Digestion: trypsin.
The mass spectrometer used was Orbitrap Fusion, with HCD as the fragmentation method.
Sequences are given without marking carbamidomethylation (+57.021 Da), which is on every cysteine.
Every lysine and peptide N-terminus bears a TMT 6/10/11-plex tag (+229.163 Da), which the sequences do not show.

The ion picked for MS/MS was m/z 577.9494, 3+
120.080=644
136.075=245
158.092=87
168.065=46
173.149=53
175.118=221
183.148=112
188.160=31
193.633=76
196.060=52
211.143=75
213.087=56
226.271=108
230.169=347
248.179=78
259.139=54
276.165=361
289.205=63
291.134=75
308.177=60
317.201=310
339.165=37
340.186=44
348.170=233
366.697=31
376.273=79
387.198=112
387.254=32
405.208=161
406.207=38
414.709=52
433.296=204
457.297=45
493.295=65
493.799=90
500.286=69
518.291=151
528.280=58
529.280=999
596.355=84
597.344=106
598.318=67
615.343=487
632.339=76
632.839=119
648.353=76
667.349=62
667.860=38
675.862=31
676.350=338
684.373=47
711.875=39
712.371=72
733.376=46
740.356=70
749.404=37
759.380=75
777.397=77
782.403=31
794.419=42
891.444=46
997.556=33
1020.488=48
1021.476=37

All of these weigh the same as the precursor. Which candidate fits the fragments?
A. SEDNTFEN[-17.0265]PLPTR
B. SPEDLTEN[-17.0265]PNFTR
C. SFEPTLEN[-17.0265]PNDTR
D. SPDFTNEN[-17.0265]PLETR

D.

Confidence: probable
Peak labels:
120.080,F immonium
158.092,y_1-NH3
175.118,y_1
183.148,internal-PL-CO
211.143,internal-PL
213.087,internal-PD
230.169,cleaved tag
259.139,y_2-NH3
276.165,y_2
289.205,a_1
308.177,y_5^2+
317.201,b_1
340.186,internal-PLE
348.170,y_6-NH3^2+
387.198,y_3-H2O
405.208,y_3
500.286,y_4-H2O
518.291,y_4
529.280,b_3
598.318,y_5-NH3
615.343,y_5
648.353,a_4
676.350,b_4
712.371,y_6
749.404,a_5
759.380,b_5-H2O
777.397,b_5
891.444,b_6
1020.488,b_7